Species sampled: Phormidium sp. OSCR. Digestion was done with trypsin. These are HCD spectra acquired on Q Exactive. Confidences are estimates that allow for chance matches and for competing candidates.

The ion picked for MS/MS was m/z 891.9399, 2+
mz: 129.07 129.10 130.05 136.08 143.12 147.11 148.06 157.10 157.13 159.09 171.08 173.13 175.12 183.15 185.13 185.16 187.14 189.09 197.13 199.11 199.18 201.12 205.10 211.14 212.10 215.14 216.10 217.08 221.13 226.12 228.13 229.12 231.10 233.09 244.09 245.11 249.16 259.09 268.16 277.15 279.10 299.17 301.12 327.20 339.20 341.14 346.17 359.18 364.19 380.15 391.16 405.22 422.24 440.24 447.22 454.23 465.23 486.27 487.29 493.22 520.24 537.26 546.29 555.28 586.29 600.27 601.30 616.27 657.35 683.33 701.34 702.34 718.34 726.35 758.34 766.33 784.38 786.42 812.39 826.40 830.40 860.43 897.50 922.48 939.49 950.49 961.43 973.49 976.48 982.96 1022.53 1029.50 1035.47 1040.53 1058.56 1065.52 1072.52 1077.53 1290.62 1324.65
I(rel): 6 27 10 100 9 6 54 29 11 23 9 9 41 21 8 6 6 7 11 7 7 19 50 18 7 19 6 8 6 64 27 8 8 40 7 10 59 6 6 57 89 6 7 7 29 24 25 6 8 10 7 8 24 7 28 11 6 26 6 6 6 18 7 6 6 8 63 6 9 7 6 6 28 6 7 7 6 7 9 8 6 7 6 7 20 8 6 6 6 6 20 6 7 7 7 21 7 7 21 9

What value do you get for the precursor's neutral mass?
It comes to 1781.865 Da, via (m/z − 1.00728) × 2.

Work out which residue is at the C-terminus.
That is glutamate (E).

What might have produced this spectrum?
YLSTPLFQDPQLTME
Confidence: 0.90
Lower-ranked matches: none close

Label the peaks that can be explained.
130.05,y1-H2O
136.08,immonium Y
148.06,y1
249.16,a2
277.15,b2
279.10,y2
339.20,int. PQL
341.14,int. QDP
346.17,b3-H2O
364.19,b3
380.15,y3
391.16,int. FQD
447.22,b4-H2O
454.23,int. DPQL
465.23,b4
486.27,int. PLFQ
493.22,y4
601.30,int. PLFQD
657.35,b6-H2O
718.34,y6
950.49,b8
961.43,y8
1065.52,b9
1290.62,b11

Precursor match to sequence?
The error is +6.0 ppm, given a calculated m/z of 891.9346.